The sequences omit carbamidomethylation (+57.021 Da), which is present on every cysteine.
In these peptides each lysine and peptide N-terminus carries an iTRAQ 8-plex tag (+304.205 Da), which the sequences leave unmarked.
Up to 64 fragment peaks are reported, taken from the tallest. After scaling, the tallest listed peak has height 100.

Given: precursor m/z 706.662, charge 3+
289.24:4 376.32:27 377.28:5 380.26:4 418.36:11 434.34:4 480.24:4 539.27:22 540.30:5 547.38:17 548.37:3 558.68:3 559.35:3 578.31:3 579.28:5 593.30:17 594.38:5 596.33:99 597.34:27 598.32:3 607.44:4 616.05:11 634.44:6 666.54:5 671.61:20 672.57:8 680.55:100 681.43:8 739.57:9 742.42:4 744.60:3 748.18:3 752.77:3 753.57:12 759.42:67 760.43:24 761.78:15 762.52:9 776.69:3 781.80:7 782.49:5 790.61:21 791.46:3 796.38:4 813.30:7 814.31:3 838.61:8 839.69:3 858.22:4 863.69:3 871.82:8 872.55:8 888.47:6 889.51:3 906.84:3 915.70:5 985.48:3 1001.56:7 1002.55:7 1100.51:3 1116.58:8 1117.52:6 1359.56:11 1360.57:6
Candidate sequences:
- FISWYDNEYGYSNR [0.90]
Formula: C91[13C]7H132N23[15N]O29 | Theoretical neutral mass: 2116.9797 Da | Intensity explained: 75% | Cleavages seen: 9 of 13
Interpreted peaks: 289.24 y2; 376.32 y3; 377.28 y3 iso1; 380.26 y6^2; 539.27 y4; 540.30 y4 iso1; 547.38 b2-18; 548.37 b2-18 iso1; 559.35 y9^2; 578.31 y5-18; 579.28 y5-17; 596.33 y5; 597.34 y5 iso1; 616.05 b7^2; 634.44 b3-18; 671.61 b8-18^2; 680.55 b8^2; 742.42 y6-17; 759.42 y6; 760.43 y6 iso1; 761.78 b9^2; 790.61 b10^2; 838.61 b4; 839.69 b4 iso1; 871.82 b11^2; 888.47 y7; 889.51 y7 iso1; 985.48 y8-17; 1001.56 b5; 1116.58 b6; 1359.56 b8; 1360.57 b8 iso1

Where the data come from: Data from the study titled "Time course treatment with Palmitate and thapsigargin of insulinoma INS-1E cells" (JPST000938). Species: Rattus rattus. The sample: material: INS-1E insulinoma cells; strain: INS-1E. Digestion enzyme: trypsin. Measured on LTQ Orbitrap Velos (CID). The fragment scans are low resolution (about ±0.5 m/z).